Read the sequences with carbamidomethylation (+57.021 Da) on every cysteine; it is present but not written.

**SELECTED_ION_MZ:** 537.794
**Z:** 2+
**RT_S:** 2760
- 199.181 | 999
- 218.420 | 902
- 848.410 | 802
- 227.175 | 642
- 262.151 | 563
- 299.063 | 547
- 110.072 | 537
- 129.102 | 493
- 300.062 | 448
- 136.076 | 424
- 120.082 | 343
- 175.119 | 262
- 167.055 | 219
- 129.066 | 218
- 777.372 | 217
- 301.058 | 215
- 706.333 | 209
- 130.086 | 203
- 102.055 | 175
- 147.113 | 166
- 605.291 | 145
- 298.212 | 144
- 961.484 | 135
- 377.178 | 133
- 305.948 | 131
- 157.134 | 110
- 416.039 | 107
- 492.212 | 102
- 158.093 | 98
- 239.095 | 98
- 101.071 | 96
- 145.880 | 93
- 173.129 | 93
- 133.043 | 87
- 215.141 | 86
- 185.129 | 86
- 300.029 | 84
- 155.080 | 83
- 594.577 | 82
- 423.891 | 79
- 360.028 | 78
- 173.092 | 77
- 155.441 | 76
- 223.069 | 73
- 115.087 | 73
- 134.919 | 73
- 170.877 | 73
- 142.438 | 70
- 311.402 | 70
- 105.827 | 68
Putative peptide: ILAATIDN[+0.9840]SR - secure, 99%
Modifications: deamidation on N8; Molecular formula: C45H79N13O17; Observed mass: 1073.573 Da
Annotated peaks:
175.119: y1
262.151: y2
377.178: y3
605.291: y5
706.333: y6
777.372: y7
848.410: y8
961.484: y9
227.175: b2
298.212: b3
158.093: y1-NH3
199.181: a2

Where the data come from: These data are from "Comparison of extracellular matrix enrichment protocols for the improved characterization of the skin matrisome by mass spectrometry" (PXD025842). Sample: Mus musculus. The study compares four protocols for enriching extracellular matrix proteins from mouse back skin (compartmental enrichment, chemical decellularization, enzymatic decellularization with phospholipase A2, and detergent solubility profiling) against total skin lysates. Each protocol yields several sequential extraction-buffer fractions plus an insoluble pellet, all analysed by proteomics. Three mice were processed in parallel with all protocols. Recorded for this sample: material: back skin; extract: enzymatic decellularization (phospholipase A2). Enzyme used for proteolysis: trypsin. MS used: Q Exactive HF.